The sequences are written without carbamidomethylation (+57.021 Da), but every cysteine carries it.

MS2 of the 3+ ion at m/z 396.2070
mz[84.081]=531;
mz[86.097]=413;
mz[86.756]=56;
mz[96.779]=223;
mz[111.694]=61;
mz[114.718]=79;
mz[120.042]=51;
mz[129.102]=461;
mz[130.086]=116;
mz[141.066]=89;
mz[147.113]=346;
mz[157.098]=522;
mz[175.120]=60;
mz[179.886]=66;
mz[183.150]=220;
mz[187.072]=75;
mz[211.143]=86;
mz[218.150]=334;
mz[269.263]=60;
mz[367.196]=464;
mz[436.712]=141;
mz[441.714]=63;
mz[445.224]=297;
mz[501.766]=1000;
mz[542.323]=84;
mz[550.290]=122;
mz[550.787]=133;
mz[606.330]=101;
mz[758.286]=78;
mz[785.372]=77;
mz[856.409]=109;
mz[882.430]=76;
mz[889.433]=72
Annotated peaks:
84.081,imm K-17
86.097,imm L/I
129.102,y1-18
130.086,y1-17
147.113,y1
157.098,a2
183.150,internal-PL-28
211.143,internal-PL
218.150,y2
367.196,y9^3
436.712,y7-17^2
445.224,y7^2
501.766,y8^2
550.290,y9^2
550.787,y9^2 M+1
889.433,y7
ID: SPLQEREEAK (99%)
Monoisotopic mass: 1185.5990 Da
Cleavages seen: 5 of 9
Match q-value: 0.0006
From protein: DNA topoisomerase 4 subunit A (parC, P0AFI3)

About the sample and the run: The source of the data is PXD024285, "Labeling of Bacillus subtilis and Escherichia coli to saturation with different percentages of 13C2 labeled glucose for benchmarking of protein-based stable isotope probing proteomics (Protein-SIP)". The study's record names Escherichia coli and Bacillus subtilis subsp. subtilis 6051-HGW. Sample details: strain: K12; material: cells; medium: M9 minimal medium with glucose; treatment: glucose-2-13C labeling; dose: 0% 13C2 glucose (natural abundance). Protease used: trypsin. How were the spectra acquired? On Q Exactive Plus, using HCD.